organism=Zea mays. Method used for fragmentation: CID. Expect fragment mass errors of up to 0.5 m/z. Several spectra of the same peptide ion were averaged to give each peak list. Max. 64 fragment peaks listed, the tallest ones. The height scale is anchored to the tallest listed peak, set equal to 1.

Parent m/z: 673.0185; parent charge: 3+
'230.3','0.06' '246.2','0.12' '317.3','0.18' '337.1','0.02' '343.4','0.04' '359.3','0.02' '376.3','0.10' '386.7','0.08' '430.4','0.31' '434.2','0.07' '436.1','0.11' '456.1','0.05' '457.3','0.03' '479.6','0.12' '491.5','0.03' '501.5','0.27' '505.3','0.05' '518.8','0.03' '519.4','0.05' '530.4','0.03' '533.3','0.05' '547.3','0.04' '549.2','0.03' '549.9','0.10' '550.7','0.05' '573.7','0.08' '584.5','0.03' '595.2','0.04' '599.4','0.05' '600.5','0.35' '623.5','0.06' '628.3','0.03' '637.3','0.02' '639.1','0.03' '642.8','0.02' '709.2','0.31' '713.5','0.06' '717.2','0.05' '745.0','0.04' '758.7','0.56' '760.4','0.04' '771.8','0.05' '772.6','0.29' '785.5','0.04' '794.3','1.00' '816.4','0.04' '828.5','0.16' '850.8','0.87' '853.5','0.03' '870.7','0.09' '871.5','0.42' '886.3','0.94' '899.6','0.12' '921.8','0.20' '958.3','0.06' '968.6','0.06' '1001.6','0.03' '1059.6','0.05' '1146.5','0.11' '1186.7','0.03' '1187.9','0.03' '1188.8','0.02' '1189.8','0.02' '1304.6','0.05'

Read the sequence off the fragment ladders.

The precursor ion at m/z 673.0185 carries charge 3+, so its neutral mass is 2016.034 Da.

y series, read from the C-terminus, starting from water plus a proton (19.018):
y2 246.2: +227.2 = a gap (could be A + R, or L/I + N, or Q + V, in either order)
y3 317.3: +71.1 = A
y4 430.4: +113.1 = L/I
y5 501.5: +71.1 = A
y6 600.5: +99.0 = V
y7 713.5: +113.0 = L/I
y8 828.5: +115.0 = D
y9 899.6: +71.1 = A
y 1059.6: +160.0 = a gap (could be C + G, in either order)
y 1146.5: +86.9 = S
Between the last y ion and the whole peptide (MH+): 870.5 = unidentified residues

b ions in order from the N-terminus, measured from a proton (1.007):
b1 359.3: +358.3 = E with the terminal +229.16
b 519.4: +160.1 = a gap (could be C + G, in either order)
b 772.6: +253.2 = a gap (could be P + R, in either order)
b 871.5: +98.9 = V
b 1304.6: +433.1 = unidentified residues

Result: [+229.1629]-E[gap 160.1][gap 253.2]VS[gap 160.0]ADLVALA[gap 227.2], incomplete where a mass is shown. Each L may be isoleucine.

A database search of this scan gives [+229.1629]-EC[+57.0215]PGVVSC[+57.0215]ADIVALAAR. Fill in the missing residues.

160.1: C[+57.0215], 160.031 by calculation
253.2: PGV, 253.143 by calculation
160.0: C[+57.0215], 160.031 by calculation
227.2: AR, 227.138 by calculation
Its calculated mass is 2016.034 Da, and the precursor gives 2016.034.

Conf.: 0.99
Ions assigned:
794.3	b13++
886.3	b15++
850.8	b14++
758.7	b12++
871.5	b6
600.5	y6
709.2	b11++
430.4	y4
772.6	b5
501.5	y5
921.8	b16++
317.3	y3
828.5	y8
899.6	y9
246.2	y2
1146.5	y11
386.7	b5++
573.7	y11++
623.5	y12++
713.5	y7
1059.6	y10
1304.6	b10
519.4	b2
785.5	b13-H2O++
530.4	y10++
853.5	b6-H2O
359.3	b1